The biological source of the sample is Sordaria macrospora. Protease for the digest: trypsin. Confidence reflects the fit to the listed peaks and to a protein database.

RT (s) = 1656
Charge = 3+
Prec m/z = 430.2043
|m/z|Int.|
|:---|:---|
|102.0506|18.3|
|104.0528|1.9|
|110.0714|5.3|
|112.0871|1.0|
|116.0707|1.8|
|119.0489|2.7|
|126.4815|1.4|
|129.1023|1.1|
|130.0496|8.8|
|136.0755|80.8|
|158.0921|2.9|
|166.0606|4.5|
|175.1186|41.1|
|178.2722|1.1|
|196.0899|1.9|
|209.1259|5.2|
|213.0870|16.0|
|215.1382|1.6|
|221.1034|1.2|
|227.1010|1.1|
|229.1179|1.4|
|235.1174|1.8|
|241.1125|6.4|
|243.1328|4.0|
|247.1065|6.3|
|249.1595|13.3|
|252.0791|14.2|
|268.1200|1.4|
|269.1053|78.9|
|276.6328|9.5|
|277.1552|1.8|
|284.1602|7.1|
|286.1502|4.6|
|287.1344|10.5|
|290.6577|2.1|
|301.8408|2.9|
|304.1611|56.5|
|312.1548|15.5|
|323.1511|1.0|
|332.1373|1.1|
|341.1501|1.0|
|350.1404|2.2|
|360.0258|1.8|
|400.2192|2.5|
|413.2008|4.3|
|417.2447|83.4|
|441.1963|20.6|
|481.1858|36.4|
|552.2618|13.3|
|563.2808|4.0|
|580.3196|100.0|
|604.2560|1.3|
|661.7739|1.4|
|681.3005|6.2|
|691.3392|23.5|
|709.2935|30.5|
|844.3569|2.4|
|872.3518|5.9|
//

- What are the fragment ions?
  y3 417.2447; imm(Y) 136.0755; b2 269.1053; y2 304.1611; y1 175.1186; b4 481.1858; b6 709.2935; y5-H2O 691.3392; int(PDVE) 441.1963; int(PD) 213.0870; int(PDV) 312.1548; int(YI-CO) 249.1595; y2-NH3 287.1344; a2 241.1125; a6 681.3005; b7 872.3518; imm(H) 110.0714; y3++ 209.1259; y2-H2O 286.1502; y4-NH3 563.2808; int(IE) 243.1328; y1-NH3 158.0921; y3-NH3 400.2192; y4++ 290.6577; imm(M) 104.0528; int(HP) 235.1174; int(YI) 277.1552; int(IE-CO) 215.1382; int(VE) 229.1179; int(PDVEY) 604.2560; imm(R-NH3) 112.0871

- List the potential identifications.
  MHPDVEYIER [high, 99%]

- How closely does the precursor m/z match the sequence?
  The calculated value is m/z 430.2045, and the resulting error is -0.5 ppm.

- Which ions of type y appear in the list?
  y1, y2, y3 and y4.

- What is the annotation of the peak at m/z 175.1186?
  The ion at m/z 175.1186 is y1, corresponding to the last residue (R), charge 1+.

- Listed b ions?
  b2, b4, b6 and b7.